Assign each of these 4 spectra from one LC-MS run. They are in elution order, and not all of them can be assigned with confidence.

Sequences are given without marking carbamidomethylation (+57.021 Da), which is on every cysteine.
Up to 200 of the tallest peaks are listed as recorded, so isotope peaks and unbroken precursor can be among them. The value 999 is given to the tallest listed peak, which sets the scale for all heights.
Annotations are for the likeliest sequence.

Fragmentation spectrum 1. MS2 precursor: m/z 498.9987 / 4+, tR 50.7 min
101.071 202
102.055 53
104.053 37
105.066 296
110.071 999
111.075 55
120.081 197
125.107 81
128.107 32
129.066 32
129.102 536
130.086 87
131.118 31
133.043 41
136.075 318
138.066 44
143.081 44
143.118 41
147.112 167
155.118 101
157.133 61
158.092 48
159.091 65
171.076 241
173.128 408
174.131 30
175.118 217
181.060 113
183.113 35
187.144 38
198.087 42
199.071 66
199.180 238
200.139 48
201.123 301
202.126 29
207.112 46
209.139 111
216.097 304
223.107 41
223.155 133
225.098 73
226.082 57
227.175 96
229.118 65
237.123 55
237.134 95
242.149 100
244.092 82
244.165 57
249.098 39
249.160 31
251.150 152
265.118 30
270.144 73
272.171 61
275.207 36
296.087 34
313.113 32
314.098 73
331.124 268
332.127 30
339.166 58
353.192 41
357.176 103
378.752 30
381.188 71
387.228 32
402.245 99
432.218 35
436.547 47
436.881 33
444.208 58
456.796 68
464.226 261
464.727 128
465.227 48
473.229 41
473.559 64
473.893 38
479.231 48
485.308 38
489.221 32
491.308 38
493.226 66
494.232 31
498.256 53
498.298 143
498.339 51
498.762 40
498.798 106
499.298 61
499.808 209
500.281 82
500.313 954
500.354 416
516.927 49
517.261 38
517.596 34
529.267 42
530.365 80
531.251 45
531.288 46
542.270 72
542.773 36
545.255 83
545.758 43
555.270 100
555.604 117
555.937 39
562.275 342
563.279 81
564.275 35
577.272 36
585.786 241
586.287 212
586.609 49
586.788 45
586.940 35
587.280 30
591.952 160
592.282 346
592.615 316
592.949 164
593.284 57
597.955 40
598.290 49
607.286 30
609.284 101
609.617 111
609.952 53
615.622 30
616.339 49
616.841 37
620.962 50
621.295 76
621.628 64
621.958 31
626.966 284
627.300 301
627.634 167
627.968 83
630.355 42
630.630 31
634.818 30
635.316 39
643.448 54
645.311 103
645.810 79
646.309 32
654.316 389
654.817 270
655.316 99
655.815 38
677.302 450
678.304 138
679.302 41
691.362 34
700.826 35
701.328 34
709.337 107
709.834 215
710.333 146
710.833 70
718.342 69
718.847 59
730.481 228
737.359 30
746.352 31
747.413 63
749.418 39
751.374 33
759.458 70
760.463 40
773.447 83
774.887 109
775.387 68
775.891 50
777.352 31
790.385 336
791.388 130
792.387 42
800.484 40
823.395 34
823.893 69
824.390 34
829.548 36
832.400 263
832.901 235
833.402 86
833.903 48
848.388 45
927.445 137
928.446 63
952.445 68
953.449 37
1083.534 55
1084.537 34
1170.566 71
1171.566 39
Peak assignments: 175.118 y(1)+ +R, 402.245 y(4)+ +GGL, 562.275 y(5)+ +C, 677.302 y(6)+ +D, 790.385 y(7)+ +L, 927.445 y(8)+ +H, 464.226 y(8)++, 1083.534 y(10)+ +GV, 542.270 y(10)++, 1170.566 y(11)+ +S, 585.786 y(11)++, 654.316 y(12)++ +H, 436.547 y(12)+++, 718.342 y(13)++ +Q, 479.231 y(13)+++, 774.887 y(14)++ +L, 516.927 y(14)+++, 832.400 y(15)++ +D, 555.270 y(15)+++, 597.955 y(16)+++ +Q, 626.966 y(17)+++ +S, 201.123 b(2)+ +LS, 444.208 b(4)+ +QD, 158.092 y(1)-NH3+, 577.272 y(11)-NH3++, 645.311 y(12)-H2O++, 709.337 y(13)-H2O++, 709.834 y(13)-NH3++, 823.395 y(15)-H2O++, 823.893 y(15)-NH3++, 183.113 b(2)-H2O+, 173.128 a(2)+, 198.087 int(SQ-H2O), 209.139 int(VH-CO), 216.097 int(SQ), 223.155 int(HL-CO), 225.098 int(HS), 229.118 int(DL), 237.134 int(VH), 242.149 int(LQ), 244.092 int(QD), 251.150 int(HL), 313.113 int(SQD-H2O), 331.124 int(SQD), 357.176 int(QDL), 381.188 int(HSGV), 494.232 int(DLQH), 101.071 imm Q, 110.071 imm H, 133.043 imm C(cam), 111.075 imm H isotope, 174.131 a(2)+ isotope, 202.126 b(2)+ isotope, 332.127 int(SQD) isotope, 436.881 y(12)+++ isotope, 464.727 y(8)++ isotope, 465.227 y(8)++ 2nd isotope, 517.261 y(14)+++ isotope, 517.596 y(14)+++ 2nd isotope, 542.773 y(10)++ isotope, 555.604 y(15)+++ isotope, 555.937 y(15)+++ 2nd isotope, 563.279 y(5)+ isotope, 586.287 y(11)++ isotope, 586.788 y(11)++ 2nd isotope, 598.290 y(16)+++ isotope, 627.300 y(17)+++ isotope, 627.634 y(17)+++ 2nd isotope, 627.968 y(17)+++ 3rd isotope, 645.810 y(12)-H2O++ isotope, 646.309 y(12)-H2O++ 2nd isotope, 654.817 y(12)++ isotope, 655.316 y(12)++ 2nd isotope, 655.815 y(12)++ 3rd isotope, 678.304 y(6)+ isotope, 679.302 y(6)+ 2nd isotope, 710.333 y(13)-NH3++ isotope, 710.833 y(13)-NH3++ 2nd isotope, 718.847 y(13)++ isotope, 775.387 y(14)++ isotope, 775.891 y(14)++ 2nd isotope, 791.388 y(7)+ isotope, 792.387 y(7)+ 2nd isotope, 824.390 y(15)-NH3++ isotope, 832.901 y(15)++ isotope, 833.402 y(15)++ 2nd isotope, 833.903 y(15)++ 3rd isotope, 928.446 y(8)+ isotope, 1084.537 y(10)+ isotope, 1171.566 y(11)+ isotope
Candidate: LSQDLQHSGVHLDCGGLR with an M+1 precursor (0.90)

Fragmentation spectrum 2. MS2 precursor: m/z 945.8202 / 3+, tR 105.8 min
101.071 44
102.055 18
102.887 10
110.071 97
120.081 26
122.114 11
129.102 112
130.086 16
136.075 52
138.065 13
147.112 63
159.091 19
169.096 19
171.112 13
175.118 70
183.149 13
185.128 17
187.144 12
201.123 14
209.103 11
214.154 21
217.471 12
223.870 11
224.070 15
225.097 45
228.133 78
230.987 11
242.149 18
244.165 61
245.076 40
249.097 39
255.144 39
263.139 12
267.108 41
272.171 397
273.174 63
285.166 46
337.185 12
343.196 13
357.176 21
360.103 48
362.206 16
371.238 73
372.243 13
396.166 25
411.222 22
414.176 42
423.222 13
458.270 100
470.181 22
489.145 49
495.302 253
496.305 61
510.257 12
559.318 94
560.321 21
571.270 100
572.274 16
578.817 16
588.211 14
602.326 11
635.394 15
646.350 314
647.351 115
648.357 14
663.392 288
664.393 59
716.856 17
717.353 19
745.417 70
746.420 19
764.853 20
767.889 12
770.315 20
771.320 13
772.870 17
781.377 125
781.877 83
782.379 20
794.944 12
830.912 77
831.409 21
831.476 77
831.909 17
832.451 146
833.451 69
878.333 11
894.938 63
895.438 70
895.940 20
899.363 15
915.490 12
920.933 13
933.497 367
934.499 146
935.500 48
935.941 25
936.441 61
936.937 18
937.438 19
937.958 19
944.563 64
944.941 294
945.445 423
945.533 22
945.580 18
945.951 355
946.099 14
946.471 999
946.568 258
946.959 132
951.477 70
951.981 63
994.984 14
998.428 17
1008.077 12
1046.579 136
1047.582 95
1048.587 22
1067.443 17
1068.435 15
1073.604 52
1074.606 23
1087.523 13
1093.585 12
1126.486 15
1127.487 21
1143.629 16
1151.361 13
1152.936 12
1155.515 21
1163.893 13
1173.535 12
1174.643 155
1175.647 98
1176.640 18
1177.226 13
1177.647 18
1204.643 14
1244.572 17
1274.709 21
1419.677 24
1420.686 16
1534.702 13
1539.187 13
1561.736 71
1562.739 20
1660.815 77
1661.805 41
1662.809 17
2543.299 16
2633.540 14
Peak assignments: 175.118 y(1)+ +R, 272.171 y(2)+ +P, 371.238 y(3)+ +V, 458.270 y(4)+ +S, 559.318 y(5)+ +T, 646.350 y(6)+ +S, 745.417 y(7)+ +V, 832.451 y(8)+ +S, 933.497 y(9)+ +T, 1046.579 y(10)+ +I, 1174.643 y(11)+ +Q, 285.166 b(3)+ +RGA, 495.302 b(5)+ +PL, 663.392 b(7)+ +PA, 831.476 b(9)+ +PA, 1073.604 b(11)+ +LE, 716.856 b(14)++ +EDD, 1561.736 b(15)+ +E, 781.377 b(15)++, 1660.815 b(16)+ +V, 830.912 b(16)++, 894.938 b(17)++ +Q, 951.477 b(18)++ +I, 255.144 y(2)-NH3+, 915.490 y(9)-H2O+, 578.817 y(11)-H2O++, 772.870 b(15)-NH3++, 635.394 a(7)+, 169.096 int(AP), 185.128 int(AL), 214.154 int(QI-CO), 228.133 int(VQ), 242.149 int(QI), 245.076 int(ED), 337.185 int(PAPA), 343.196 int(QIT), 357.176 int(EVQ), 360.103 int(EDD), 411.222 int(PALE), 489.145 int(EEDD), 101.071 imm Q, 102.055 imm E, 273.174 y(2)+ isotope, 372.243 y(3)+ isotope, 496.305 b(5)+ isotope, 560.321 y(5)+ isotope, 647.351 y(6)+ isotope, 648.357 y(6)+ 2nd isotope, 664.393 b(7)+ isotope, 717.353 b(14)++ isotope, 746.420 y(7)+ isotope, 781.877 b(15)++ isotope, 782.379 b(15)++ 2nd isotope, 831.409 b(16)++ isotope, 831.909 b(16)++ 2nd isotope, 833.451 y(8)+ isotope, 895.438 b(17)++ isotope, 895.940 b(17)++ 2nd isotope, 934.499 y(9)+ isotope, 935.500 y(9)+ 2nd isotope, 951.981 b(18)++ isotope, 1047.582 y(10)+ isotope, 1048.587 y(10)+ 2nd isotope, 1074.606 b(11)+ isotope, 1175.647 y(11)+ isotope, 1562.739 b(15)+ isotope, 1661.805 b(16)+ isotope, 1662.809 b(16)+ 2nd isotope
Candidate: RGAPLPAPALEEDDEVQITSVSTSVPR with an M+1 precursor (0.90)

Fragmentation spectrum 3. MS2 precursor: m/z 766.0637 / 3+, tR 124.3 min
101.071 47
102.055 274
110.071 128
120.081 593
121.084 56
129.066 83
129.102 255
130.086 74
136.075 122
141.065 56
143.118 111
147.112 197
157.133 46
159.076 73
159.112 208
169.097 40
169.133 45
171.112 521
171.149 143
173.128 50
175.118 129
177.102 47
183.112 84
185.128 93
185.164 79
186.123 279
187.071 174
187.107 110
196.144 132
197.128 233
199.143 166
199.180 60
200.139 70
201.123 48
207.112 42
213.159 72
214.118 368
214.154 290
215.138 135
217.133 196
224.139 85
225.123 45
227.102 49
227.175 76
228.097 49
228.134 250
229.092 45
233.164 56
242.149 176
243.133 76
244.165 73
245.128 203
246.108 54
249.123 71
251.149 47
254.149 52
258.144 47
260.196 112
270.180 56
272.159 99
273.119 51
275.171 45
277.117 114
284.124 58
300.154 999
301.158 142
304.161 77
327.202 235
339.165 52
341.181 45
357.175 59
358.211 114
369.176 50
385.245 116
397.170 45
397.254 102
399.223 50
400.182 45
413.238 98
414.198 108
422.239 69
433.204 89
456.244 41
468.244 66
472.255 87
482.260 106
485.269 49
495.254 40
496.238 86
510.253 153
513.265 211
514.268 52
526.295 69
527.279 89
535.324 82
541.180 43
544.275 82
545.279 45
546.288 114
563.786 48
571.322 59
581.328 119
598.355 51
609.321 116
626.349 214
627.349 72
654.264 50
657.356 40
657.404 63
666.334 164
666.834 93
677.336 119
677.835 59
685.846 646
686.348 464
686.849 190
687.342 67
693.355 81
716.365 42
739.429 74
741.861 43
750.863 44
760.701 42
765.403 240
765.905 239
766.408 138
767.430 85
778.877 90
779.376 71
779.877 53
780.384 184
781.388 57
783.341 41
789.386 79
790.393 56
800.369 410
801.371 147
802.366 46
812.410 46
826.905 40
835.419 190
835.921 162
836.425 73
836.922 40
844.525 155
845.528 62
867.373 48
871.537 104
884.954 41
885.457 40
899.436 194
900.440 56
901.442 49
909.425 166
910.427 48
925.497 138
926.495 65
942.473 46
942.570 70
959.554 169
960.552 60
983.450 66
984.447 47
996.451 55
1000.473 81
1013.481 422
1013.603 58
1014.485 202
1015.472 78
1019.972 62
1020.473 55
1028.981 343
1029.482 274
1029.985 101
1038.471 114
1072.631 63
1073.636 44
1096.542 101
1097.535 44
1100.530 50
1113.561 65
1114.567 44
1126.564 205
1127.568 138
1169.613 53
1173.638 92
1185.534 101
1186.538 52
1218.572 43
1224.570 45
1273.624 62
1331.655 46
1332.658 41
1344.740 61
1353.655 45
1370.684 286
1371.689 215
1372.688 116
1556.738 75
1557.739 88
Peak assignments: 147.112 y(1)+ +K, 260.196 y(2)+ +I, 397.254 y(3)+ +H, 526.295 y(4)+ +E, 800.369 y(6)+ +NC, 899.436 y(7)+ +V, 1013.481 y(8)+ +N, 1126.564 y(9)+ +L, 563.786 y(9)++, 1273.624 y(10)+ +F, 1370.684 y(11)+ +P, 685.846 y(11)++, 1556.738 y(13)+ +GE, 778.877 y(13)++, 835.419 y(14)++ +I, 884.954 y(15)++ +V, 171.112 b(2)+ +LG, 300.154 b(3)+ +E, 413.238 b(4)+ +I, 527.279 b(5)+ +N, 626.349 b(6)+ +V, 739.429 b(7)+ +I, 925.497 b(9)+ +GE, 1169.613 b(11)+ +PF, 129.102 y(1)-H2O+, 130.086 y(1)-NH3+, 783.341 y(6)-NH3+, 996.451 y(8)-NH3+, 1353.655 y(11)-NH3+, 677.336 y(11)-NH3++, 826.905 y(14)-NH3++, 510.253 b(5)-NH3+, 609.321 b(6)-NH3+, 143.118 a(2)+, 272.159 a(3)+, 385.245 a(4)+, 598.355 a(6)+, 159.076 int(GE-CO), 185.164 int(VI-CO), 186.123 int(NV-CO), 187.071 int(GE), 200.139 int(IN-CO), 213.159 int(VI), 214.118 int(NV), 215.138 int(EI-CO), 217.133 int(PF-CO), 225.123 int(EI-H2O), 227.102 int(EP), 228.134 int(IN), 243.133 int(EI), 245.128 int(PF), 251.149 int(HI), 270.180 int(VIG), 284.124 int(GEP), 327.202 int(INV), 339.165 int(EIN-H2O), 357.175 int(EIN), 358.211 int(PFL), 399.223 int(VIGE), 414.198 int(GEIN), 456.244 int(EINV), 472.255 int(PFLN), 541.180 int(NCEH), 571.322 int(PFLNV), 102.055 imm E, 110.071 imm H, 120.081 imm F, 121.084 imm F isotope, 301.158 b(3)+ isotope, 627.349 b(6)+ isotope, 677.835 y(11)-NH3++ isotope, 686.348 y(11)++ isotope, 686.849 y(11)++ 2nd isotope, 779.376 y(13)++ isotope, 779.877 y(13)++ 2nd isotope, 801.371 y(6)+ isotope, 835.921 y(14)++ isotope, 836.425 y(14)++ 2nd isotope, 836.922 y(14)++ 3rd isotope, 885.457 y(15)++ isotope, 900.440 y(7)+ isotope, 901.442 y(7)+ 2nd isotope, 926.495 b(9)+ isotope, 1014.485 y(8)+ isotope, 1127.568 y(9)+ isotope, 1371.689 y(11)+ isotope, 1372.688 y(11)+ 2nd isotope, 1557.739 y(13)+ isotope
Candidate: LGEINVIGEPFLNVNCEHIK with an M+1 precursor (0.90)

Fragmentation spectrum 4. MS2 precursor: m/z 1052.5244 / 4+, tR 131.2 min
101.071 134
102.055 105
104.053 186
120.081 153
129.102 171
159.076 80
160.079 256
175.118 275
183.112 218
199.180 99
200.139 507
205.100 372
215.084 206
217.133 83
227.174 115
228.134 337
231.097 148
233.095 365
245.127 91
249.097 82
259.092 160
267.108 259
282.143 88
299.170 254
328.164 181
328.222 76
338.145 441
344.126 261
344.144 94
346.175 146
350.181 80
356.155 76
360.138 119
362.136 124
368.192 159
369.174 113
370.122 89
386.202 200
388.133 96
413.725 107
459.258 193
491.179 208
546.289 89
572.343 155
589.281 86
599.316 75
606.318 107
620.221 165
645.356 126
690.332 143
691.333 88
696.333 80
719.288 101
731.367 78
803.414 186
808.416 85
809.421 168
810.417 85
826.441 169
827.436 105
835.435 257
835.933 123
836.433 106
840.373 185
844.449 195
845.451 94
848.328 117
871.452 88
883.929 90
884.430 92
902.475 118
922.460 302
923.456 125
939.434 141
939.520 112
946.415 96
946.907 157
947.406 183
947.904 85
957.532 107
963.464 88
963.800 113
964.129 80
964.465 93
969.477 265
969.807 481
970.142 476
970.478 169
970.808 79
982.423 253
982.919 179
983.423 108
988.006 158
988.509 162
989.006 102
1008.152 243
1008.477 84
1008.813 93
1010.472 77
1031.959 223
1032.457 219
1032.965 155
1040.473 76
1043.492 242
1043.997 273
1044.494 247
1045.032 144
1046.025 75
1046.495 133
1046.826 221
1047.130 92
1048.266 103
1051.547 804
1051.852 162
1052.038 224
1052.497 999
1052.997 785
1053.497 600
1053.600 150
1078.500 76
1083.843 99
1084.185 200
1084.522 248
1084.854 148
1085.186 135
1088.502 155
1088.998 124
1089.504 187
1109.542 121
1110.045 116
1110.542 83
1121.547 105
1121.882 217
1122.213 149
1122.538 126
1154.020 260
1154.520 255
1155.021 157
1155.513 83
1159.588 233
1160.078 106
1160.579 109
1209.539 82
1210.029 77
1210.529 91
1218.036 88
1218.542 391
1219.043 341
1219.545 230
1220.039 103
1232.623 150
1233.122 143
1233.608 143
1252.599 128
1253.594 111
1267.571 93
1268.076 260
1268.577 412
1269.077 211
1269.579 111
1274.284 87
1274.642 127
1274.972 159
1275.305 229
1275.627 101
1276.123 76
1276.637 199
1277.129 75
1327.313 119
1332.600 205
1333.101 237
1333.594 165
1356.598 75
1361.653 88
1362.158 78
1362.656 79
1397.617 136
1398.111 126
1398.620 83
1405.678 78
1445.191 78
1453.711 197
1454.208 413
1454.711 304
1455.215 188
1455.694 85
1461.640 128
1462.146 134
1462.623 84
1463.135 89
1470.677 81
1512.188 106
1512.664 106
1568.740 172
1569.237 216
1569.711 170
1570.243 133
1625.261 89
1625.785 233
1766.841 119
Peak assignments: 175.118 y(1)+ +R, 589.281 y(4)+ +HYN, 690.332 y(5)+ +T, 803.414 y(6)+ +I, 902.475 y(7)+ +V, 835.435 y(14)++, 988.006 y(17)++ +PHA, 1045.032 y(18)++ +N, 1109.542 y(19)++ +E, 1232.623 y(21)++ +FV, 1361.653 y(24)++ +GNS, 1453.711 y(26)++ +PS, 969.477 y(26)+++, 1568.740 y(28)++ +DD, 1625.261 y(29)++ +I, 1083.843 y(29)+++, 1121.547 y(30)+++ +I, 1274.284 y(34)+++, 228.134 b(2)+ +QV, 299.170 b(3)+ +A, 386.202 b(4)+ +S, 731.367 b(7)+ +PFT, 844.449 b(8)+ +L, 957.532 b(9)+ +I, 1233.608 b(23)++, 1445.191 y(26)-NH3++, 282.143 b(3)-NH3+, 368.192 b(4)-H2O+, 369.174 b(4)-NH3+, 826.441 b(8)-H2O+, 939.520 b(9)-H2O+, 101.071 a(1)+, 200.139 a(2)+, 328.164 int(PFT-H2O), 328.222 int(TLI), 344.144 int(IDD), 346.175 int(PFT), 356.155 int(PSGN), 459.258 int(PFTL), 572.343 int(PFTLI), 102.055 imm E, 120.081 imm F, 691.333 y(5)+ isotope, 835.933 y(14)++ isotope, 836.433 y(14)++ 2nd isotope, 845.451 b(8)+ isotope, 969.807 y(26)+++ isotope, 970.142 y(26)+++ 2nd isotope, 970.478 y(26)+++ 3rd isotope, 988.509 y(17)++ isotope, 989.006 y(17)++ 2nd isotope, 1084.185 y(29)+++ isotope, 1084.522 y(29)+++ 2nd isotope, 1084.854 y(29)+++ 3rd isotope, 1110.045 y(19)++ isotope, 1110.542 y(19)++ 2nd isotope, 1121.882 y(30)+++ isotope, 1122.213 y(30)+++ 2nd isotope, 1122.538 y(30)+++ 3rd isotope, 1233.122 y(21)++ isotope, 1362.158 y(24)++ isotope, 1362.656 y(24)++ 2nd isotope, 1454.208 y(26)++ isotope, 1454.711 y(26)++ 2nd isotope, 1455.215 y(26)++ 3rd isotope, 1569.237 y(28)++ isotope
Candidate: QVASPFTLIIDDPSGNSFVENPHAPQKDDALVITHYNR with an M+1 precursor (0.80); or QVASPFTLIIDDPSGN(deam)SFVENPHAPQKDDALVITHYNR (0.10)
Either deamidation, or the instrument picked a heavier isotope.

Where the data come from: The sample under study is from Homo sapiens. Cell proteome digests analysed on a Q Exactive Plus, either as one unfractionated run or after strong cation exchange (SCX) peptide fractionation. The sample: method: strong cation exchange fractionation; extract: strong cation exchange peptide fraction; fraction: SCX fraction X. The enzyme used for digestion was trypsin. Fragmentation method: HCD.